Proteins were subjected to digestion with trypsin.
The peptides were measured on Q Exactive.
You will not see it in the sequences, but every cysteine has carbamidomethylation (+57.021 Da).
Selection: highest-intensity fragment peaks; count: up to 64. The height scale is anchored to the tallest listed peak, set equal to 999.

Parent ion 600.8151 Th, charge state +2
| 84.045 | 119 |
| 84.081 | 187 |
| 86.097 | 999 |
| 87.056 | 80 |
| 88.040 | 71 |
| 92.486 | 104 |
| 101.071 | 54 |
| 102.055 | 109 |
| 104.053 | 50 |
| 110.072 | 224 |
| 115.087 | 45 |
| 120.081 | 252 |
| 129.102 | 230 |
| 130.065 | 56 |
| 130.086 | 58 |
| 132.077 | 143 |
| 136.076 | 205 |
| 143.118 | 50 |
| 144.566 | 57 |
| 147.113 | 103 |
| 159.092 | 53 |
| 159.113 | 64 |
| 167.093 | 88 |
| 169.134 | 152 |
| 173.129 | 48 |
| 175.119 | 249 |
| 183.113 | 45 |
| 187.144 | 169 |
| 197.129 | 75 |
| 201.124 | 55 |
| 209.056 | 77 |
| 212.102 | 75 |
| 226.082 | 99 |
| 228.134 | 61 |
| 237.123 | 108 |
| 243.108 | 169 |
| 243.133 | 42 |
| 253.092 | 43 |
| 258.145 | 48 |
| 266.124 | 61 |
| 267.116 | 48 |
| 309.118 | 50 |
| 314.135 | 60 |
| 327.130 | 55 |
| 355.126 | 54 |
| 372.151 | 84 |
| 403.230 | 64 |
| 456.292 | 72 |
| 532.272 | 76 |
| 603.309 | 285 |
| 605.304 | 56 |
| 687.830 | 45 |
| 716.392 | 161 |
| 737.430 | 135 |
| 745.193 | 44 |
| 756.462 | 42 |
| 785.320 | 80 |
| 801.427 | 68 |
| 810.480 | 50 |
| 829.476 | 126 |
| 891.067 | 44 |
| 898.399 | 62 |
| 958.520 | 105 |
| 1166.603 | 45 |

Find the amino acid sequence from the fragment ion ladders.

In neutral form, the 2+ precursor at m/z 600.8151 has a mass of 1199.616 Da.

Series: y; read from: C-terminus; start: water plus a proton (19.018):
y1 175.119: +156.101 = R
y3 403.230: +228.111 = a gap (could be D + L/I, or E + V, or M + P, in either order)
y4 532.272: +129.042 = E
y5 603.309: +71.037 = A
y6 716.392: +113.083 = L/I
y7 829.476: +113.084 = L/I
y8 958.520: +129.044 = E
Beyond the last y ion, up to the whole peptide (MH+): 242.10 = a gap (could be N + Q, in either order)

The b-ion series, read from the N-terminus, with a start of 1.007 (one proton):
b2 243.108: +242.101 = a gap (could be N + Q, in either order)
b3 372.151: +129.043 = E

Partial sequence: [gap 242.101]ELLAE[gap 228.111]R. L = Leu or Ile.

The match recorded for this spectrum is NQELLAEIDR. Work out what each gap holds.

242.101: NQ, 242.102 by calculation
228.111: ID, 228.111 by calculation
Calculated mass 1199.615 Da; observed 1199.616 Da.

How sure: firm
Peak identities: imm E-H2O 84.045; imm L/I 86.097; a1 87.056; imm D 88.040; imm Q 101.071; imm E 102.055; y1 175.119; b2-NH3 226.082; b2 243.108; b3-NH3 355.126; b3 372.151; y3 403.230; y4 532.272; y5 603.309; y6 716.392; y7 829.476; y8 958.520